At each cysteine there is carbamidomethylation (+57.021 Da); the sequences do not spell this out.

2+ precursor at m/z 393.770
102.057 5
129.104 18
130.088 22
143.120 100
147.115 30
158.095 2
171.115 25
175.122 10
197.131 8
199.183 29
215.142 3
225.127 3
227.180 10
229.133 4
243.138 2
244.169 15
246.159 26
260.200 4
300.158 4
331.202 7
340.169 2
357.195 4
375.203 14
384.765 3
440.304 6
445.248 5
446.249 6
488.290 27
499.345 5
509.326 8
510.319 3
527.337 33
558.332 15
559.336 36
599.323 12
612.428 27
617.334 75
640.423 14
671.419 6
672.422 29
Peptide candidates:
- RIGLSIK (60%)
- RVLASLK (30%)
Another sequence also explains some of the peaks.
Fragment ions, taking the likeliest candidate: 129.10 is y1-H2O; 130.09 is y1-NH3; 147.12 is y1; 260.20 is y2; 384.77 is precursor-H2O^2; 440.30 is b4; 499.35 is a5; 509.33 is b5-H2O; 527.34 is b5; 612.43 is a6; 640.42 is b6

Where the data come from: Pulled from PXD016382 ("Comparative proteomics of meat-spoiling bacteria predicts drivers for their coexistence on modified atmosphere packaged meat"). Peptides were produced with trypsin as the protease. Instrument: Q Exactive HF-X, HCD.